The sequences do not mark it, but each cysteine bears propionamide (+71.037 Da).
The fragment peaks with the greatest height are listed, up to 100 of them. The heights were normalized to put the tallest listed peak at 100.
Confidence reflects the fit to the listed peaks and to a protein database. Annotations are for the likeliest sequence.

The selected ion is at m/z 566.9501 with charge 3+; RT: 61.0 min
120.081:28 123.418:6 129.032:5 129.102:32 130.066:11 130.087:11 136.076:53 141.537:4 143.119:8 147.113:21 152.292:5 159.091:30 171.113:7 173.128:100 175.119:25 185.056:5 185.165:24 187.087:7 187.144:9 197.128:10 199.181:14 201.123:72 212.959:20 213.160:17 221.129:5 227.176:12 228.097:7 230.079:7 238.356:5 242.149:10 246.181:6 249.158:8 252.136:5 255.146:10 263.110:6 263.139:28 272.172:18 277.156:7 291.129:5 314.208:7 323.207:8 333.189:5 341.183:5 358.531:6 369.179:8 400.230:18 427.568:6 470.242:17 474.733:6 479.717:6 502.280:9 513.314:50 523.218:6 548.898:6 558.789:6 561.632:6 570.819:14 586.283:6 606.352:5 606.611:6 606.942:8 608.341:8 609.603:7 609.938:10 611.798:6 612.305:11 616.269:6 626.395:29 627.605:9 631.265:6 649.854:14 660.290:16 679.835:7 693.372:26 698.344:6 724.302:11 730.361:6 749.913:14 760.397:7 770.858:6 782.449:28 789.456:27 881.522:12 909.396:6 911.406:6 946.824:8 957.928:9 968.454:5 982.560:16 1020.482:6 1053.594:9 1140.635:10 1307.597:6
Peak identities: 136.076 imm Y, 513.314 y4, 159.091 imm W, 626.395 y5, 789.456 y6, 175.119 y1, 400.230 y3, 272.172 y2, 724.302 b7, 255.146 y2-NH3, 230.079 b2, 263.110 b5++
Peptide candidates: {"NDASHQAWYLLQPR": "confident"}
Precursor mass error: +0.6 ppm; Backbone bonds with an ion: 9 of 13; Neutral mass: 1697.828 Da

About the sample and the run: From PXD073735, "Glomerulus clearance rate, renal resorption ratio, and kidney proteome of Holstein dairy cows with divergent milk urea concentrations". The material is from Bos taurus. Recorded for this sample: strain: German Holstein; material: kidney cortex and medulla; medium: total mixed ration, 15% crude protein. The proteins underwent trypsin digestion. Note that the instrument was Q Exactive HF.